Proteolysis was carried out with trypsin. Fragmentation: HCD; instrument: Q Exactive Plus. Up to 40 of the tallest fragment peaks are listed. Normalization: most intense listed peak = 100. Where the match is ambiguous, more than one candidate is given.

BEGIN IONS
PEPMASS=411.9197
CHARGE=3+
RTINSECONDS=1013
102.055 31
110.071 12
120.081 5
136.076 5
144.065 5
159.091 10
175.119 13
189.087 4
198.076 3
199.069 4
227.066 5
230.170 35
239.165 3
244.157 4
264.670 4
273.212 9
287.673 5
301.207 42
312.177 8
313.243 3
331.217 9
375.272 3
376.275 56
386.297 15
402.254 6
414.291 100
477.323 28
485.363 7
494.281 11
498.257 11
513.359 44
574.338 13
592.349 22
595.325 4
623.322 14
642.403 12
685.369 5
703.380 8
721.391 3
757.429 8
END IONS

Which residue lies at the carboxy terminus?
Lysine, K.

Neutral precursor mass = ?
The m/z less the proton mass (1.00728), all multiplied by 3, is 1232.737 Da.

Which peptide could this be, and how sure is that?
[TMT6plex]-ALVEDTK[TMT6plex]
Confidence in the match: very high, 99%

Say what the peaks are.
| m/z | ion |
|---|---|
| 376.275 | y1 |
| 477.323 | y2 |
| 239.165 | y2^2 |
| 592.349 | y3 |
| 721.391 | y4 |
| 301.207 | b1 |
| 414.291 | b2 |
| 513.359 | b3 |
| 642.403 | b4 |
| 757.429 | b5 |
| 574.338 | y3-H2O |
| 287.673 | y3-H2O^2 |
| 703.380 | y4-H2O |
| 273.212 | a1 |
| 386.297 | a2 |
| 485.363 | a3 |
| 102.055 | immonium E |
| 230.170 | whole tag |